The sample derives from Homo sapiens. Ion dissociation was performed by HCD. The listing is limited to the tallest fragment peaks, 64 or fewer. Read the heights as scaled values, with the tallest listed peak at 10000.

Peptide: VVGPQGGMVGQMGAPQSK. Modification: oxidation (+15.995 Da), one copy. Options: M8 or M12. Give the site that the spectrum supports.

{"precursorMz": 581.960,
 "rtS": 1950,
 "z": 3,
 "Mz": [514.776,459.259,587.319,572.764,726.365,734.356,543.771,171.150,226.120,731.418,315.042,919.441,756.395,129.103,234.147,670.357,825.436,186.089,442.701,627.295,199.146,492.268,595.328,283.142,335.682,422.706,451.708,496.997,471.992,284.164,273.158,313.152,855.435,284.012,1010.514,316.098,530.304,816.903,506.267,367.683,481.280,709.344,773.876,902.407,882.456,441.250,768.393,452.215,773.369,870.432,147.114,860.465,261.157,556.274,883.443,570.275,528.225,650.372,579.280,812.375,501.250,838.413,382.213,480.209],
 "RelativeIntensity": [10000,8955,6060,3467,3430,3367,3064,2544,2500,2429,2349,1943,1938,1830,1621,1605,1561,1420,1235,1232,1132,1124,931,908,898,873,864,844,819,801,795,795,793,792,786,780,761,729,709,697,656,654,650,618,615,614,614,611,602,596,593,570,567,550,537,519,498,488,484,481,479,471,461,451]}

Ion(s) b8 at 726.365, y7 at 734.356 and y9 at 919.441: match for M12, no match for M8. VVGPQGGMVGQM[+15.9949]GAPQSK, modified at M12.

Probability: 99%
Peak labels: {"459.259": "y4", "587.319": "y6", "726.365": "b8", "734.356": "y7", "171.150": "a2", "226.120": "int. PQ", "919.441": "y9", "129.103": "y1-H2O", "234.147": "y2", "670.357": "y7-CH4SO", "825.436": "b9", "186.089": "int. QG", "199.146": "b2", "595.328": "b7", "283.142": "int. GPQ", "335.682": "y7-CH4SO++", "422.706": "y8-H2O++", "451.708": "y9-NH3++", "313.152": "int. PQS", "855.435": "y9-CH4SO", "1010.514": "b11", "367.683": "y7++", "481.280": "b5", "709.344": "b8-NH3", "773.876": "y16++ iso1", "902.407": "y9-NH3", "882.456": "b10", "441.250": "y4-H2O", "773.369": "y16++", "147.114": "y1", "570.275": "int. PQGGMV", "382.213": "int. VGPQ"}